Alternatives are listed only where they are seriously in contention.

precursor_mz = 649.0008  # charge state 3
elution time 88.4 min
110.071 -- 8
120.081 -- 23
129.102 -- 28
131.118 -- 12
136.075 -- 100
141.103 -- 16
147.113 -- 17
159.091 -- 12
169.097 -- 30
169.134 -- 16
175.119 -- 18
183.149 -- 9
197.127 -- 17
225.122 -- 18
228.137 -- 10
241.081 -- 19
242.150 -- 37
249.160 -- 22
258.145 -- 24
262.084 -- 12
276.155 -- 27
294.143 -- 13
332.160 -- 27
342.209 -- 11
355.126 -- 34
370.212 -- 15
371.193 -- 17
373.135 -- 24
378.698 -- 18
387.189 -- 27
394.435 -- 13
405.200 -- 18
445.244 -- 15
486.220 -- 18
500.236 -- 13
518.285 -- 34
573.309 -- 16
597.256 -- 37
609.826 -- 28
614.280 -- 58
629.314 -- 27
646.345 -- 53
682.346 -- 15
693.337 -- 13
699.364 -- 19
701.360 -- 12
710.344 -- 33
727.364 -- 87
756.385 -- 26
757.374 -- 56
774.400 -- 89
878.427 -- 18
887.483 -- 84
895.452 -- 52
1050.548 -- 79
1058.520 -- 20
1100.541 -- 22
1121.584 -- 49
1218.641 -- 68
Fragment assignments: {"y1": 147.113, "y2": 276.155, "y3": 405.200, "y4": 518.285, "y5": 646.345, "y6": 774.400, "y7": 887.483, "y8": 1050.548, "y9": 1121.584, "y10": 1218.641, "y10++": 609.826, "b2": 242.150, "b3": 371.193, "b4": 500.236, "b5": 614.280, "b6": 727.364, "b8": 895.452, "b9": 1058.520, "y1-H2O": 129.102, "y2-H2O": 258.145, "y3-H2O": 387.189, "y5-NH3": 629.314, "y6-H2O": 756.385, "y6-NH3": 757.374, "y6-H2O++": 378.698, "b2-NH3": 225.122, "b5-NH3": 597.256, "b6-NH3": 710.344, "b8-NH3": 878.427, "a6": 699.364, "int(PA-CO)": 141.103, "int(PA)": 169.097, "int(NL)": 228.137, "int(PAY)": 332.160, "int(EEN-H2O)": 355.126, "int(LQQ)": 370.212, "int(EEN)": 373.135, "int(LPAY)": 445.244, "int(EENL)": 486.220, "int(PAYLQ)": 573.309, "int(PAYLQQ)": 701.360, "imm. Y": 136.075}
Best candidate: LQEENLPAYLQQLEEK [high, 99%]
Formula: C86H137N21O30
Cleavages seen: 14 of 15
Protein match: Myb family DNA-binding domain-containing protein (TGME49_275480, S8GDA5)
Location: 294-309
Organism: Toxoplasma gondii
Observed mass: 1943.981 Da
Stretches of unproven order: L1-Q2

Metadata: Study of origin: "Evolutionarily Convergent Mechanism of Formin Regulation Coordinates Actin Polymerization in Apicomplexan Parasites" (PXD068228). The sample was taken from Toxoplasma gondii ME49. The sample: strain: ME49; extract: in-gel tryptic digest. Proteolysis was carried out with trypsin. Run on Orbitrap Eclipse.